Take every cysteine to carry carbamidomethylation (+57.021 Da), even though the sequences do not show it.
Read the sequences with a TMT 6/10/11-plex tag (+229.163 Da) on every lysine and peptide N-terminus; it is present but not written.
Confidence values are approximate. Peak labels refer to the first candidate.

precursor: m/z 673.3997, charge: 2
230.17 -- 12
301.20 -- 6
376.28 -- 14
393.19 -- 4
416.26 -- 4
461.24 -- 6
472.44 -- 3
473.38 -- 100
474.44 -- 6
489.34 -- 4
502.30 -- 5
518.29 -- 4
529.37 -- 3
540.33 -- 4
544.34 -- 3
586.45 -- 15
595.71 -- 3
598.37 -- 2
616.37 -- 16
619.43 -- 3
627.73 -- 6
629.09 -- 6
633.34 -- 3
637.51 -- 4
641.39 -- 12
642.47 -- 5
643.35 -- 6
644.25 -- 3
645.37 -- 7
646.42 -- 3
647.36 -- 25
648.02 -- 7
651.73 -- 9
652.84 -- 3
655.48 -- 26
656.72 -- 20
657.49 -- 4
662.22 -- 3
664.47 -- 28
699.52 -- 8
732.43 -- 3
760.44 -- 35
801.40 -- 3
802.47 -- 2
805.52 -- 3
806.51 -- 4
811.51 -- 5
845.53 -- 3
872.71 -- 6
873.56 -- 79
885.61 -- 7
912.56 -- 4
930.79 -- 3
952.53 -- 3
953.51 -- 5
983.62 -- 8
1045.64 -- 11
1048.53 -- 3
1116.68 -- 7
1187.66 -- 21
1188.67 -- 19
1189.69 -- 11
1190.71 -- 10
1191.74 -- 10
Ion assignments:
473.38  y2
873.56  b6
760.44  b5
664.47  prec-H2O++
647.36  b4
586.45  y3
376.28  y1
1045.64  y7
699.52  y4
885.61  y6
301.20  b1
474.44  y2 isotope
461.24  b2
811.51  y5-NH3
518.29  b3
845.53  a6
732.43  a5
952.53  b7-H2O
Interpretation: ACGEIIPK
Chance of being right: 99%
Molecular formula: C54[13C]8H106N12[15N]2O16S | Calculated monoisotopic mass: 1344.7841 Da | Intensity explained: 53% | Bond coverage: 7 of 7 | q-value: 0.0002 | Protein match: Ubiquitin carboxyl-terminal hydrolase 37 (USP37, Q86T82) | Residues: 491-498 | Precursor neutral mass: 1344.785 Da | Order not fixed by the main ion series: none

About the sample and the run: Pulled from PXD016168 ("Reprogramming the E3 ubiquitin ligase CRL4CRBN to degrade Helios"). Species sampled: Homo sapiens. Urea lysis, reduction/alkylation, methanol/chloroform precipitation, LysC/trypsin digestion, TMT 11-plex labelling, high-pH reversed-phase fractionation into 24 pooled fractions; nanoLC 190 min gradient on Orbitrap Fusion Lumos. Recorded for this sample: run type: fraction series; strain: Jurkat; material: cells; health: T-cell acute lymphoblastic leukemia cell line; time: 4 hours; tmt channels: vehicle (DMSO) x3, ALV1 1 µM, ALV2 1 µM; fraction: 24. Digestion of the proteins employed trypsin. Data were collected with CID fragmentation on Orbitrap Fusion Lumos. Fragment masses are of low resolution, good to about 0.5 m/z.